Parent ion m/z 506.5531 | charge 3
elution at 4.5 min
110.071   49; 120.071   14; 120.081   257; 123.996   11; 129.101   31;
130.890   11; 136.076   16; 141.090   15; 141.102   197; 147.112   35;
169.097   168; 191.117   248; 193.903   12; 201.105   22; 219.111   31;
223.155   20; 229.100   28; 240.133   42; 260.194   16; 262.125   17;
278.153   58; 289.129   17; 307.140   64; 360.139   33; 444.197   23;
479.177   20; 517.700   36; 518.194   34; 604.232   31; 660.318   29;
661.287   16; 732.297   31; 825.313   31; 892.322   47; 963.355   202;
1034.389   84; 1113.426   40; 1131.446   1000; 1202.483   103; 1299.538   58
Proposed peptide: AFPAPAAC[Carbamidomethyl]QC[Carbamidomethyl]HC[Carbamidomethyl]K (confidence 99%)
Error: +0.1 ppm | Bond coverage: 11 of 12 | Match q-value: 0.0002 | Measured neutral mass: 1516.637 Da
Fragment matches:
110.071   49 imm(H); 120.071   14 none; 120.081   257 imm(F); 123.996   11 none; 129.101   31 y1-18;
130.890   11 none; 136.076   16 none; 141.090   15 none; 141.102   197 int PA-28; 147.112   35 y1;
169.097   168 int PA; 191.117   248 a2; 193.903   12 none; 201.105   22 b2-18; 219.111   31 b2;
223.155   20 none; 229.100   28 none; 240.133   42 int APA; 260.194   16 none; 262.125   17 none;
278.153   58 none; 289.129   17 y2-18; 307.140   64 y2; 360.139   33 none; 444.197   23 y3;
479.177   20 none; 517.700   36 y8^2; 518.194   34 none; 604.232   31 y4; 660.318   29 none;
661.287   16 none; 732.297   31 y5; 825.313   31 none; 892.322   47 y6; 963.355   202 y7;
1034.389   84 y8; 1113.426   40 none; 1131.446   1000 y9; 1202.483   103 y10; 1299.538   58 y11

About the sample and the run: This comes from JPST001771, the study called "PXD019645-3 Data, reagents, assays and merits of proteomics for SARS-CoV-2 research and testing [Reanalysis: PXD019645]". Recorded for this sample: material: cells. The digestion used trypsin. Measured on Orbitrap Fusion Lumos.